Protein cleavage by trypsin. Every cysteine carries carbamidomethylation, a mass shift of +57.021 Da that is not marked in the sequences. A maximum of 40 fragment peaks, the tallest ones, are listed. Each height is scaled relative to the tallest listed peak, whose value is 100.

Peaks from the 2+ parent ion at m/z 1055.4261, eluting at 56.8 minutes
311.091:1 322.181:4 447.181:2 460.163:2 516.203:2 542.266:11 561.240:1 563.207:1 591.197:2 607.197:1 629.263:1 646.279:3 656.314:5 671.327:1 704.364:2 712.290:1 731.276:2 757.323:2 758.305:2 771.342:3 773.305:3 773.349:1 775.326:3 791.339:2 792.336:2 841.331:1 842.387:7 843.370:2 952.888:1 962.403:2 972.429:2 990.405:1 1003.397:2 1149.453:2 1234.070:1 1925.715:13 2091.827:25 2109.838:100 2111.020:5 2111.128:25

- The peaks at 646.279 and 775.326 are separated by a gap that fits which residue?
  The separation is 129.047, consistent with glutamate (E) at residue mass 129.043.

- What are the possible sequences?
  AIMDNTEWCM[Oxidation]ADNGYFR (99%)

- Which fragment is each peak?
  322.181 -> y_2, 542.266 -> y_4, 656.314 -> y_5, 771.342 -> y_6, 842.387 -> y_7, 1149.453 -> y_9, 1925.715 -> y_15, 646.279 -> b_6, 775.326 -> b_7, 629.263 -> b_6-NH3, 757.323 -> b_7-H2O, 758.305 -> b_7-NH3, 2109.838 -> prec, 460.163 -> int. DNTE

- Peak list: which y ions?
  y2, y4, y5, y6, y7, y9 and y15.

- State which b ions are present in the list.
  b6 and b7.

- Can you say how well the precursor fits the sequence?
  The mass error is -0.7 ppm, as the calculated m/z is 1055.4268.

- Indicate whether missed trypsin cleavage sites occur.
  No.